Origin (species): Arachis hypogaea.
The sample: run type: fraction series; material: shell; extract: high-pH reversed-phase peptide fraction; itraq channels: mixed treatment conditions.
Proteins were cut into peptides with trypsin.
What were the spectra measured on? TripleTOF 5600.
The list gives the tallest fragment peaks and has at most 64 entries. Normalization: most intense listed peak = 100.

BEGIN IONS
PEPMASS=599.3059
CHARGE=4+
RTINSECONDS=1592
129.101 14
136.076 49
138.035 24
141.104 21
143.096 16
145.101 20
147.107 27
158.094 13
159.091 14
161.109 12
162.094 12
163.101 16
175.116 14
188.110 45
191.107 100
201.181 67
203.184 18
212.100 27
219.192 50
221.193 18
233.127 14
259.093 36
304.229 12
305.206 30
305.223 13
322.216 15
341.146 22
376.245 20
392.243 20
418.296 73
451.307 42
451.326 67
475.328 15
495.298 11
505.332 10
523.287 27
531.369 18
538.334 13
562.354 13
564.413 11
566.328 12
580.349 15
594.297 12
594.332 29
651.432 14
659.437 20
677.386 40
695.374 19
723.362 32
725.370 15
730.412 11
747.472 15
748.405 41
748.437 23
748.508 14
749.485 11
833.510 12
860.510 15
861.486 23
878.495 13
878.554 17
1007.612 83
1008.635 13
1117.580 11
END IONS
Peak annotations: 451.33 is y1 +K[iTRAQ8plex] | 564.41 is y2 +I | 651.43 is y3 +S | 392.24 is b1 +[iTRAQ8plex]-S | 523.29 is b2 +M | 594.33 is b3 +A | 723.36 is b4 +E | 860.51 is y5-NH3 | 495.30 is a2 | 566.33 is a3 | 695.37 is a4 | 136.08 is imm Y
Proposed sequence: [iTRAQ8plex]-SMAEYGDFTPNEPSIK[iTRAQ8plex] (fairly high)
Mods: an iTRAQ 8-plex tag on the N-terminus and an iTRAQ 8-plex tag on K16
Calculated mass: 2393.2034 Da
Precursor mass error: -3.7 ppm
Intensity explained: 20%
Measured neutral mass: 2393.194 Da
Order not shown by the fragments: Y5-P13